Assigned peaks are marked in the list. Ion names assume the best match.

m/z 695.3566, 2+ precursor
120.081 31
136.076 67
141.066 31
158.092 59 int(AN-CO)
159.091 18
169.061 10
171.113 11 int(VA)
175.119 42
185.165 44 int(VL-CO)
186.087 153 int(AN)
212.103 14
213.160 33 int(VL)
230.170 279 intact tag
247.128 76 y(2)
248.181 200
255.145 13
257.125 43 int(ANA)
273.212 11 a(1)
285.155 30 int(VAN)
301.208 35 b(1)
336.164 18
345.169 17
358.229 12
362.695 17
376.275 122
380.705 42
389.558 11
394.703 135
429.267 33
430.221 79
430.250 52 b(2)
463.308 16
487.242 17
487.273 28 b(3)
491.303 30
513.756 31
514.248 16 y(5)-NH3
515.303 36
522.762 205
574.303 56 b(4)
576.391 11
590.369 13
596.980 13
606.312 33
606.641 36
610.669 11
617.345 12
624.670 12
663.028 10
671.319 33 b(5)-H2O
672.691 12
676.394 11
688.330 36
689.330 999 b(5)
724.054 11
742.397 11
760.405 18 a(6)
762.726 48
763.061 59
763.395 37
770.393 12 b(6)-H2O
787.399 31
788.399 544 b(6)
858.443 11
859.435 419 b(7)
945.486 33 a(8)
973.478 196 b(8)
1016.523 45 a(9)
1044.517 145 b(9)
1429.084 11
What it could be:
  [TMT6plex]-AEGSDVANAVLD	high, 99%
Modifications: a TMT 6/10/11-plex tag on the N-terminus | Elemental formula: C55[13C]4H97N14[15N]O23 | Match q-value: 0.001 | Protein: Pyruvate kinase PKM (PKM, P14618) | Protein positions: 343-354 | Precursor neutral mass: 1388.699 Da | Peptide ends: one end was not made by the enzyme | Order taken from the database: L11-D12

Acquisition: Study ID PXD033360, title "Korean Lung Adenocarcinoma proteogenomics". Sample organism: Homo sapiens. Sample details: material: lung tissue; clinical group: never-smoker lung adenocarcinoma without EGFR or ALK alteration; extract: tryptic peptides, high-pH reversed-phase fraction, global proteome; fraction: 3. The protease used was trypsin. Which instrument and fragmentation? Q Exactive and HCD.